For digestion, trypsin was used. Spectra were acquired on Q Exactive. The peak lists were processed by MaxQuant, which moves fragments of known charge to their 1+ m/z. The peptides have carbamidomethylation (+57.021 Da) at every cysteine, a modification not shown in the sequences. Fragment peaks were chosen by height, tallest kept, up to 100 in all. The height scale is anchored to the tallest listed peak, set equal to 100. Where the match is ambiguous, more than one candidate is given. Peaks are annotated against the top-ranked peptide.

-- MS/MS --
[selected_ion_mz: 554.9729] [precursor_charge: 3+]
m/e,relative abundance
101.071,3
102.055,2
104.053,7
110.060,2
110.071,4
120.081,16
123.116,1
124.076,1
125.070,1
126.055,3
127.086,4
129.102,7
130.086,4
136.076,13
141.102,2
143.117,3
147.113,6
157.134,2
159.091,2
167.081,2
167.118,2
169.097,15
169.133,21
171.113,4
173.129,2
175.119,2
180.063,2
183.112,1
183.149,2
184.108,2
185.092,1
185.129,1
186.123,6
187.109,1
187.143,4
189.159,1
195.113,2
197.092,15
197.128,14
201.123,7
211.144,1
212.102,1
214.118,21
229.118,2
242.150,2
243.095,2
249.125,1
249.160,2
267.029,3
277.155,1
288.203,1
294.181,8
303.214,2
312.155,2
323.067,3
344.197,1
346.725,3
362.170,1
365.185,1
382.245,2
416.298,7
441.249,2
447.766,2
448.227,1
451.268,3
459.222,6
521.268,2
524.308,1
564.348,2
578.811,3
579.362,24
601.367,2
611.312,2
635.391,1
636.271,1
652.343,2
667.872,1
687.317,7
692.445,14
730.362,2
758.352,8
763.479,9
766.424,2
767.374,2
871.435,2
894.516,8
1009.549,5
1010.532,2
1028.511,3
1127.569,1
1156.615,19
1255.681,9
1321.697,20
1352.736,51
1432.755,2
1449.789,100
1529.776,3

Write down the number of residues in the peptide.
Residues: 14.

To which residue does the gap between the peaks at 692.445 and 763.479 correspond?
The spacing of 71.034 matches alanine (A), whose residue mass is 71.037.

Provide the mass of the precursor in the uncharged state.
Take the m/z, subtract 1.00728, multiply what remains by 3, and you get 1661.897 Da.

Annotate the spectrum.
[(147.113, "y1 +K"), (303.214, "y2 +R"), (416.298, "y3 +L"), (579.362, "y4 +Y"), (692.445, "y5 +L"), (346.725, "y5++"), (763.479, "y6 +A"), (382.245, "y6++"), (894.516, "y7 +M"), (447.766, "y7++"), (1009.549, "y8 +D"), (1156.615, "y9 +F"), (578.811, "y9++"), (1255.681, "y10 +V"), (1352.736, "y11 +P"), (1449.789, "y12 +P"), (214.118, "b2 +VN"), (129.102, "y1-H2O"), (130.086, "y1-NH3"), (667.872, "y11-H2O++"), (1432.755, "y12-NH3"), (197.092, "b2-NH3"), (186.123, "a2"), (157.134, "int(AL-CO)"), (167.118, "int(PP-CO)"), (169.133, "int(PV-CO)"), (184.108, "int(NP-CO)"), (185.129, "int(AL)"), (195.113, "int(PP)"), (197.128, "int(PV)"), (212.102, "int(NP)"), (249.160, "int(LY-CO)"), (277.155, "int(LY)"), (294.181, "int(PPV)"), (344.197, "int(PVF)"), (362.170, "int(VFD)"), (441.249, "int(PPVF)"), (459.222, "int(PVFD)"), (687.317, "int(PPVFDM)"), (104.053, "Imm-M"), (120.081, "Imm-F"), (136.076, "Imm-Y")]

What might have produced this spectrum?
{"VNPPVFDMALYLRK": "firm"}

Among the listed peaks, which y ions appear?
y1, y2, y3, y4, y5, y6, y7, y8, y9, y10, y11 and y12.

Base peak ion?
The peak at m/z 1449.789 belongs to y12, i.e. the last 12 residues (PPVFDMALYLRK), charge 1+.

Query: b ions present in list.
b2.

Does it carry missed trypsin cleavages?
1, located after R13.